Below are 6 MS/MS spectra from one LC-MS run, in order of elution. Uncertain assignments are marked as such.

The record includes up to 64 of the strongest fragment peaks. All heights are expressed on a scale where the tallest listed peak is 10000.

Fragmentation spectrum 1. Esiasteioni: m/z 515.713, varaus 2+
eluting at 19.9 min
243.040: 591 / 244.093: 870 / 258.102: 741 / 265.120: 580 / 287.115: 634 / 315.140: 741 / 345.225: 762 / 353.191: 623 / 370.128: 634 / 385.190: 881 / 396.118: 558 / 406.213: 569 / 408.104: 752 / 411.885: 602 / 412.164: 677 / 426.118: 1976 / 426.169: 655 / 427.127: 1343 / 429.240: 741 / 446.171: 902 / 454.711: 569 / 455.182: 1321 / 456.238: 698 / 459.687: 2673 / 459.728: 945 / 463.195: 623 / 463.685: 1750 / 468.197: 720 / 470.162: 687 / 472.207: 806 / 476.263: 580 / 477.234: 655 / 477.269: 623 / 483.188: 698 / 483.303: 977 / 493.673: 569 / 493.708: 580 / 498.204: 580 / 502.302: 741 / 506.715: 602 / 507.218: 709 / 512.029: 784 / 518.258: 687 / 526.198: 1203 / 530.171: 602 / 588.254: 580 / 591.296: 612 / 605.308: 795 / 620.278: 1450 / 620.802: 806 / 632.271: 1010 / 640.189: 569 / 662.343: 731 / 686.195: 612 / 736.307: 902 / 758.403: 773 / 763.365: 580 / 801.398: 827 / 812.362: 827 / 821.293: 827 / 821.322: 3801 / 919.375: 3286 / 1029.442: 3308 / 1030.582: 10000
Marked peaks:
y3 +LGR 345.225
y4 +M 476.263
y5 +E 605.308
b4 426.118
b6 +EM 686.195
y8-H2O++ 463.195
y8-NH3++ 463.685
b4-H2O 408.104
parent-H2O++ 506.715
parent-H2O++ M+1 507.218
Peptide: SNAEEMLGR and an aluminium ion in place of three protons (+23.958 Da), position not fixed by the fragments (0.25); alternatively something unlisted (0.75)

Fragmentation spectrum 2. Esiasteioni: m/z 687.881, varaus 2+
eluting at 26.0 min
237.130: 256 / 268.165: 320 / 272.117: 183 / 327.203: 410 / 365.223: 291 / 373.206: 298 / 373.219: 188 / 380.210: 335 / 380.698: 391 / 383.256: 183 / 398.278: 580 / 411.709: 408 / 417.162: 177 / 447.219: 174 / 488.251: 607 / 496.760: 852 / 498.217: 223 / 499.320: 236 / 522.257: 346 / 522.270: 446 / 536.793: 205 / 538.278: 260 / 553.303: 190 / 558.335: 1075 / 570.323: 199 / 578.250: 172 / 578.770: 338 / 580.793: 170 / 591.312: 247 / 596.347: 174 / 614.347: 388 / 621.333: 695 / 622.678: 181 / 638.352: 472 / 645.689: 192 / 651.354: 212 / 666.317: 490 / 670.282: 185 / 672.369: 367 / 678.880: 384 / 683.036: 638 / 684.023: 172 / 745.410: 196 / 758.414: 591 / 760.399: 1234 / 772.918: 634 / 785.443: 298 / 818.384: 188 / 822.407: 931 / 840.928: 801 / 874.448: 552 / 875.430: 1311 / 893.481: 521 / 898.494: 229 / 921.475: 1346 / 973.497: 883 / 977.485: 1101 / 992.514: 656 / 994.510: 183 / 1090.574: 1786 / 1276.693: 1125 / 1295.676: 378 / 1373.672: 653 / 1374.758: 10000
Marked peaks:
y5 591.312
y9 977.485
y10 +L 1090.574
y11++ +K(cam) 638.352
b3 +VK(cam)L 398.278
b4 +T 499.320
b5 +D 614.347
y6-H2O 672.369
y10-H2O++ 536.793
b2-NH3 268.165
b5-H2O 596.347
parent-H2O++ 678.880
parent 1374.758
Peptide: VK(cam)LTDAVSVETR (0.40); alternatively something unlisted (0.60)

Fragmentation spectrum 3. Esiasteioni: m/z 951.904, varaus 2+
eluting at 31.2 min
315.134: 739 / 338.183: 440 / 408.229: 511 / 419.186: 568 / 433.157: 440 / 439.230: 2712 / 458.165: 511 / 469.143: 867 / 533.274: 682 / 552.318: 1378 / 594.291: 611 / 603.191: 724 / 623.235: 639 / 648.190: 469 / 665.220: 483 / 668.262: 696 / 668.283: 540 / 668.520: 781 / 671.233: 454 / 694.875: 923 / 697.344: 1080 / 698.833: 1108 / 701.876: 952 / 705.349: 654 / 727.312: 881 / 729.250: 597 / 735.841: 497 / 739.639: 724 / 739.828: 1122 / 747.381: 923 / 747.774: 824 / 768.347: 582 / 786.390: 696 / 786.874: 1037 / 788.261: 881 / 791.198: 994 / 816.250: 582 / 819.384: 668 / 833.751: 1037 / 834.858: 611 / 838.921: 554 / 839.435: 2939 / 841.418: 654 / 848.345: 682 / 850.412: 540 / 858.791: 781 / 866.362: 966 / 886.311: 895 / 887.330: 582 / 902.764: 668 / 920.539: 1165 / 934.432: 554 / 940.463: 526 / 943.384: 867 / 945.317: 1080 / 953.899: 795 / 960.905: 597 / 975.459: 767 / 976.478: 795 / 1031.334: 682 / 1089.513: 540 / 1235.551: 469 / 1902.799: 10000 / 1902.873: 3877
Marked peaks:
y2 +YR 338.183
y3 +T 439.230
y4 +I 552.318
y7 +TAD 839.435
y8 +T 940.463
b8 816.250
y15-H2O++ 834.858
b9-H2O 945.317
parent-NH3++ 943.384
parent 1902.799
Peptide: TDN(-nh3)GQDSDFTTADITYR (0.25); alternatively TDNGQ(-nh3)DSDFTTADITYR (0.10); alternatively something unlisted (0.65)

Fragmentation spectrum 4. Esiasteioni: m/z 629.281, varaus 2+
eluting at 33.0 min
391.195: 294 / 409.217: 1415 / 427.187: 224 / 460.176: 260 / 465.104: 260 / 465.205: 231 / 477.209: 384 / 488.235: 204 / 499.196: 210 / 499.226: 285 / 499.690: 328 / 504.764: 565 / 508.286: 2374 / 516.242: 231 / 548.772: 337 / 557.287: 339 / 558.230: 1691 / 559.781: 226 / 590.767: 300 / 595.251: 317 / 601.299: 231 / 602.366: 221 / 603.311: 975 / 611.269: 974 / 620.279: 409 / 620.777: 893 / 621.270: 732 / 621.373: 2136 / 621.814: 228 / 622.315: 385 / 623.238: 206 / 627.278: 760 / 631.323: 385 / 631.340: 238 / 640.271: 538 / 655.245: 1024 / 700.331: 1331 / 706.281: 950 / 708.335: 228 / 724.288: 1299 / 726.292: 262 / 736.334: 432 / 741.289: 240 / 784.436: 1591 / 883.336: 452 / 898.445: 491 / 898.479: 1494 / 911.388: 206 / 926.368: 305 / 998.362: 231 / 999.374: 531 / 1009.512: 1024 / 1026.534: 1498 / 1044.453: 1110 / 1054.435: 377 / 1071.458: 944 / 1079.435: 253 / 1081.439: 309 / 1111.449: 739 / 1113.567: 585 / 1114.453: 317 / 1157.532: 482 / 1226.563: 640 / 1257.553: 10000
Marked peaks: nothing assigned
Peptide: unidentified

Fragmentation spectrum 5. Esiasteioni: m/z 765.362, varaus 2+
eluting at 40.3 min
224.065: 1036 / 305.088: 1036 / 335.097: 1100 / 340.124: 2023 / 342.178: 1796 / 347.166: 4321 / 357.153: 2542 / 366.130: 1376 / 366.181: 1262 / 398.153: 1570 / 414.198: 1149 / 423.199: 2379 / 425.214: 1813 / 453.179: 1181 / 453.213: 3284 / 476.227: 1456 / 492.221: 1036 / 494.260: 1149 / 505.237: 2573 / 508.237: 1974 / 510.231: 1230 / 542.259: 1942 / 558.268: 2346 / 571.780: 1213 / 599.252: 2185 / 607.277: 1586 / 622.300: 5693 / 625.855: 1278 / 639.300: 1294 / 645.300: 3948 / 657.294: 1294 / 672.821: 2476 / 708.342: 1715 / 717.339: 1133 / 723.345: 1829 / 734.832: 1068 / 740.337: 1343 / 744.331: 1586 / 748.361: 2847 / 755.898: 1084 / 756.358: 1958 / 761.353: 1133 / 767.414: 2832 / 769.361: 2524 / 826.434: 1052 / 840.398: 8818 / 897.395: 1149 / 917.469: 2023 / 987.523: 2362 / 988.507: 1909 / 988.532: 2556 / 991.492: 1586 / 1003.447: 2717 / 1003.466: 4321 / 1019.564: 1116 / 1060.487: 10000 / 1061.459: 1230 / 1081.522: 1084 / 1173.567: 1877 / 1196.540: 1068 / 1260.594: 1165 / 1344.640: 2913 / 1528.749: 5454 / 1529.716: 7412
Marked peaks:
y3 +GDR 347.166
y5 +FQ 622.300
y6 +F 769.361
y7 +A 840.398
y8 +Y 1003.466
y9 +G 1060.487
y10 +L 1173.567
y13 +GGG 1344.640
y13++ 672.821
y14++ +A 708.342
b5 357.153
b9 761.353
y11-NH3++ 607.277
b5-NH3 340.124
b6-NH3 453.213
b7-NH3 510.231
b9-NH3 744.331
parent-H2O++ 756.358
parent 1529.716
internal AFF 366.181
Peptide: NAGGGLGYAFFQGDR (0.99)
Calculated monoisotopic mass: 1528.7059 Da | Bond coverage: 9 of 14 | From protein: Autotransporter protein (CCNA_00290, A0A0H3C5K7) | Location: 890-904 | Species: Caulobacter vibrioides | Order taken from the database: F11-Q12, G13-R15

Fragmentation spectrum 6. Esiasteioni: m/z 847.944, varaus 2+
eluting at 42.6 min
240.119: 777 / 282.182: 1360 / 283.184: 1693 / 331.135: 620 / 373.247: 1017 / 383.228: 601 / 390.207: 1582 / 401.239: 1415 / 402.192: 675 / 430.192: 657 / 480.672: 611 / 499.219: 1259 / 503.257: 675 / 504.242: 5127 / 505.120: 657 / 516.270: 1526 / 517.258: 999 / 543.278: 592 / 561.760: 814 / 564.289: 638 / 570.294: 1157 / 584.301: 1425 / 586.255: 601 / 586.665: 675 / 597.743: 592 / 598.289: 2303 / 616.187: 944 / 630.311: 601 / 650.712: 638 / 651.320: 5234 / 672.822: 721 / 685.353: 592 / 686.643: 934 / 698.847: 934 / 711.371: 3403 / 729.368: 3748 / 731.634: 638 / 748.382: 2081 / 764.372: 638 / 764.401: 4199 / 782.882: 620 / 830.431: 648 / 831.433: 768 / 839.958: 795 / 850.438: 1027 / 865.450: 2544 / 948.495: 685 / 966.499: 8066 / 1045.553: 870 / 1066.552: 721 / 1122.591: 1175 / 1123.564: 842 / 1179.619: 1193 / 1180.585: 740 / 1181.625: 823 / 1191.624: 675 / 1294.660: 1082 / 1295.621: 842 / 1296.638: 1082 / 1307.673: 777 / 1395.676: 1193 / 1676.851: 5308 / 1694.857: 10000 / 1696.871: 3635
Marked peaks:
y4 390.207
y6 +FN 651.320
y7 +L 764.401
y8 +T 865.450
y9 +T 966.499
y11 +GV 1122.591
y12 +G 1179.619
y13 +D 1294.660
y14 +T 1395.676
b4 401.239
b5 +D 516.270
b7 +GG 630.311
b8 +V 729.368
b9 +T 830.431
b12 +TLF 1191.624
y9-H2O 948.495
y16-NH3++ 782.882
b3-H2O 282.182
b4-H2O 383.228
b8-H2O 711.371
a4 373.247
Peptide: LSVTDGGVTTLFNGTGR (0.99)
Calculated monoisotopic mass: 1693.8635 Da | Bond coverage: 11 of 16 | From protein: Penicillin-binding protein (CCNA_02190, A0A0H3CA22) | Location: 509-525 | Species: Caulobacter vibrioides | Order taken from the database: L1-V3, G14-R17

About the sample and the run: The specimen is from Caulobacter vibrioides NA1000. The sample: strain: NA1000; medium: PYE. The proteins were cleaved with trypsin. Instrument | timsTOF Pro.